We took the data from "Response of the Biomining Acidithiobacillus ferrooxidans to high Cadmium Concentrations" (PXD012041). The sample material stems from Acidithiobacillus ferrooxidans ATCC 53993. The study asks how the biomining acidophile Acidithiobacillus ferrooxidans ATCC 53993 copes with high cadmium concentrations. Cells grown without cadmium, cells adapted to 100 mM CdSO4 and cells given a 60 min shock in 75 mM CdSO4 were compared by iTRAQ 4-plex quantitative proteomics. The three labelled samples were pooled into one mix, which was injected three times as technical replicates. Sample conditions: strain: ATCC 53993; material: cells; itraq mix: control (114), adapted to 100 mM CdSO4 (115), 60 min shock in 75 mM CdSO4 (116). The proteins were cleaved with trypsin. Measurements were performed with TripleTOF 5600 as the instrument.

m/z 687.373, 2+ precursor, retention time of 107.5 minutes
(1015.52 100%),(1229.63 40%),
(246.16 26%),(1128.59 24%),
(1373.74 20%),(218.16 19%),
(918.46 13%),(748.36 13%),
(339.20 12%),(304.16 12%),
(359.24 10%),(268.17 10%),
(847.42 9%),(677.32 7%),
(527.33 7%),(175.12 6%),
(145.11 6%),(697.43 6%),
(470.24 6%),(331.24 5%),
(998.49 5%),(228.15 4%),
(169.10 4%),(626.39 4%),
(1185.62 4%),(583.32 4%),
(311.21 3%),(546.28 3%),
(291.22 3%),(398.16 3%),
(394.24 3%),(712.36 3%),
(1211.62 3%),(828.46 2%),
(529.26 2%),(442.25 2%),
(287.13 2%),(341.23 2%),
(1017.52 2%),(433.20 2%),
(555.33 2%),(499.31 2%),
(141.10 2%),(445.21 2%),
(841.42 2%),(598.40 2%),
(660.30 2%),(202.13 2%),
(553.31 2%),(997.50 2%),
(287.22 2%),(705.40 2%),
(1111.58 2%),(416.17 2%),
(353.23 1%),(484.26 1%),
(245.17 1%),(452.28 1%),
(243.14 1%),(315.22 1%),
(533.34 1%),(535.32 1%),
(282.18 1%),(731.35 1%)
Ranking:
  [iTRAQ4plex]-TLPAVAMLEER, 99%
Mods: an iTRAQ 4-plex tag on the N-terminus
Molecular formula: C57[13C]3H104N15[15N]O18S
Cleavages seen: 10 of 10
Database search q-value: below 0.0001
Organism: Acidithiobacillus ferrooxidans
Precursor neutral mass: 1372.731 Da
Fragment ions: 175.12: y1, 304.16: y2, 433.20: y3, 546.28: y4, 677.32: y5, 748.36: y6, 847.42: y7, 918.46: y8, 1015.52: y9, 1128.59: y10, 246.16: b1, 359.24: b2, 527.33: b4, 626.39: b5, 697.43: b6, 828.46: b7, 287.13: y2-NH3, 416.17: y3-NH3, 529.26: y4-NH3, 660.30: y5-NH3, 731.35: y6-NH3, 997.50: y9-H2O, 998.49: y9-NH3, 1111.58: y10-NH3, 341.23: b2-H2O, 218.16: a1, 331.24: a2, 598.40: a5, 1373.74: precursor, 268.17: int. PAV, 282.18: int. LPA, 339.20: int. PAVA, 445.21: int. AMLE, 470.24: int. PAVAM, 583.32: int. PAVAML